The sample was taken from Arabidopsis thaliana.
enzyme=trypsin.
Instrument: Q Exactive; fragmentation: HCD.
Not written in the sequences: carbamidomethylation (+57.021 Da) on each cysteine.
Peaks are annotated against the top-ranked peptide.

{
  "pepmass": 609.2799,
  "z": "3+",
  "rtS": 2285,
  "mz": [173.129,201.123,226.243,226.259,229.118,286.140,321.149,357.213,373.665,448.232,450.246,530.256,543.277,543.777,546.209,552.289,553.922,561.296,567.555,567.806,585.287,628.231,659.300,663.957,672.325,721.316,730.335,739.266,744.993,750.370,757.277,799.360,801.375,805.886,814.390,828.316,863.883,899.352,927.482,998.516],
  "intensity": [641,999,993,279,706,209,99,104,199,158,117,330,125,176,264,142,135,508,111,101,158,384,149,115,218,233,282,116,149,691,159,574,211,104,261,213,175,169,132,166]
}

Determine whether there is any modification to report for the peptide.
Yes, list phosphorylation on S15.

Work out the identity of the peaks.
628.231 y6, 757.277 y7, 828.316 y8, 899.352 y9, 721.316 y14 2+, 799.360 y16 2+, 863.883 y17 2+, 229.118 b2, 286.140 b3, 814.390 b8, 927.482 b9, 998.516 b10, 530.256 y6-H3PO4, 659.300 y7-H3PO4, 739.266 y7-H2O, 730.335 y8-H3PO4, 801.375 y9-H3PO4, 672.325 y14-H3PO4 2+, 750.370 y16-H3PO4 2+, 201.123 a2, 357.213 KDI internal

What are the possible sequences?
VEGVADKDIAAEGGS(+79.97)AEK
How sure: 99%
Alternatives: nothing close

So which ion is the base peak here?
m/z 201.123 is assigned as a2, that is, the first 2 residues (VE), charge 1+, minus CO.

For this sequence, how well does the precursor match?
Calc. m/z 609.2787, error +2.0 ppm.

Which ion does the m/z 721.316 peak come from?
For m/z 721.316, the assignment is y14 2+: the last 14 residues (ADKDIAAEGGSAEK), charge 2+.